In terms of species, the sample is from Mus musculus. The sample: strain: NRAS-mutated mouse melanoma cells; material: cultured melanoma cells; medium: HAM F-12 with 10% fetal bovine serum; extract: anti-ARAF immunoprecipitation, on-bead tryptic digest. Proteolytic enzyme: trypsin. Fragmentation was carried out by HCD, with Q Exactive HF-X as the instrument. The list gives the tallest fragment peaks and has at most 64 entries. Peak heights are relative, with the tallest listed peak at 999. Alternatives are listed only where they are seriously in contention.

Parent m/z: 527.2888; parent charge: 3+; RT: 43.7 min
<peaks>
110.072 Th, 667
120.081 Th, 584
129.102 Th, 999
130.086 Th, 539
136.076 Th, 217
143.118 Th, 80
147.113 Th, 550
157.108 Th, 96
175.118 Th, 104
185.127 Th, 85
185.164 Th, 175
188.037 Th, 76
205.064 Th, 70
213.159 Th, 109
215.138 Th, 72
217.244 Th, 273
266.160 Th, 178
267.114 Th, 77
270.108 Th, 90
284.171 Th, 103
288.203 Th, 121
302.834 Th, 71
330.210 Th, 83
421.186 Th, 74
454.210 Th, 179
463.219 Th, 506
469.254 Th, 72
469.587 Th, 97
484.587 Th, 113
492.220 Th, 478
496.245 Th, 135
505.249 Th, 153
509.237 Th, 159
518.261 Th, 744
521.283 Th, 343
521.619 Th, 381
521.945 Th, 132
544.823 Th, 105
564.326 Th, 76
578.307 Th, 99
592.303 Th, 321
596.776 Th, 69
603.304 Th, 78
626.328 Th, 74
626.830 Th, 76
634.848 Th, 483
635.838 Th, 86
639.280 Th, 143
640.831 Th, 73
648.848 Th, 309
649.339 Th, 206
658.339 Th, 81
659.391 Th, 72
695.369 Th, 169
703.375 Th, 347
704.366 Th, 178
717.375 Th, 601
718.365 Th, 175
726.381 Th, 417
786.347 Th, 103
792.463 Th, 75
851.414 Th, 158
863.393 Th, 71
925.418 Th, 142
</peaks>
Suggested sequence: RYGDFFIRQIHK - firm, 99%
Theoretical neutral mass: 1578.8419 Da; Precursor error: +1.7 ppm; Explained intensity: 49%; Bond coverage: 4 of 11; Taxon: Mus musculus; Measured neutral mass: 1578.845 Da; Residues the ladder does not order: R1-D4, F5-Q9
Identified fragments:
147.113	y1
284.171	y2
544.823	y8^2
492.220	b4
592.303	b9^2
648.848	b10^2
717.375	b11^2
129.102	y1-H2O
130.086	y1-NH3
266.160	y2-H2O
703.375	y11-H2O^2
521.283	parent-H2O^3
564.326	internal FFIR
110.072	immonium H
120.081	immonium F
136.076	immonium Y
521.619	parent-H2O^3 isotope